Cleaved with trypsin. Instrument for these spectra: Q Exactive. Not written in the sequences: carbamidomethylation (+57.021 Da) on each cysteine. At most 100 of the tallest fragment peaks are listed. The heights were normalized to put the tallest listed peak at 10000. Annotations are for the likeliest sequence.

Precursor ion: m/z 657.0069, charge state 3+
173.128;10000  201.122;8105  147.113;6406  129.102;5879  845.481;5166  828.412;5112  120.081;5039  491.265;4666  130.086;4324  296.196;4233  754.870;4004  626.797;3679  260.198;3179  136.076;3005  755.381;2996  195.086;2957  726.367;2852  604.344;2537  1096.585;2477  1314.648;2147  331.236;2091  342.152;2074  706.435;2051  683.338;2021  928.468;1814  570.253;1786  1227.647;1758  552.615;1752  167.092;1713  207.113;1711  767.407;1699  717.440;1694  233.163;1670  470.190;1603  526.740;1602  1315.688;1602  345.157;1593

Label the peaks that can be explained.
- y1, 147.113
- y2, 260.198
- y3, 331.236
- y4, 491.265
- y5, 604.344
- y6, 717.440
- y8, 845.481
- y11, 1096.585
- y12, 1227.647
- y13, 1314.648
- y14^2+, 726.367
- y15^2+, 754.870
- y16^2+, 828.412
- y18^2+, 928.468
- b2, 201.122
- b13^2+, 626.797
- b14^2+, 683.338
- y1-H2O, 129.102
- y1-NH3, 130.086
- b3-H2O, 296.196
- a2, 173.128
- int. GH-CO, 167.092
- int. GH, 195.086
- int. ICA, 345.157
- F immonium, 120.081

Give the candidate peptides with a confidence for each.
  ISIFGHSMGGHGALICALK (0.99)